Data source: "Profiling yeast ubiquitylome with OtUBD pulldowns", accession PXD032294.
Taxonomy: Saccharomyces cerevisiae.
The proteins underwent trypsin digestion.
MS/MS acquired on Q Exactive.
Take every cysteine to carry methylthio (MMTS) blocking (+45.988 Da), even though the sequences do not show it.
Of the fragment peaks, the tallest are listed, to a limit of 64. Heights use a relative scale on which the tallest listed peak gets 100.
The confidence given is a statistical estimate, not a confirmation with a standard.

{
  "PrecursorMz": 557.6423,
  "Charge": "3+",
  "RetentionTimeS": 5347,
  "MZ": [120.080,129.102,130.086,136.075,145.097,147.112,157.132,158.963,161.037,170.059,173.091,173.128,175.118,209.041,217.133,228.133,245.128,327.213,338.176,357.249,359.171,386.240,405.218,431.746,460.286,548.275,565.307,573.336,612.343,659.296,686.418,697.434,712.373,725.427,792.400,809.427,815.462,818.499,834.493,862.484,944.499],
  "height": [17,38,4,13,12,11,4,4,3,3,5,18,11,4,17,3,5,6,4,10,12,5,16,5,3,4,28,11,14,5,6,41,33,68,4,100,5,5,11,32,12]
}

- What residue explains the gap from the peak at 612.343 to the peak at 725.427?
  It works out to 113.084, which fits leucine or isoleucine (L/I) (residue mass 113.084).

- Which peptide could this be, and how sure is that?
  1. VARPTSLHPFNIYR, probability 99%

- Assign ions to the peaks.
  120.08 imm. F
136.08 imm. Y
175.12 y1
217.13 int PF-CO
228.13 int NI
245.13 int PF
327.21 b3
359.17 int PFN
405.22 y6^2+
431.75 b8^2+
548.28 y4-NH3
565.31 y4
612.34 b6
697.43 a7
712.37 y5
725.43 b7
792.40 y6-NH3
809.43 y6
834.49 a8
862.48 b8

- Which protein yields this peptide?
  Anthranilate synthase component 1 (TRP2, P00899), residues 258 to 271.

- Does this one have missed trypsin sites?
  No, none.

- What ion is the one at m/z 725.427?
  Ion b7 is the peak at m/z 725.427: the first 7 residues (VARPTSL), charge 1+.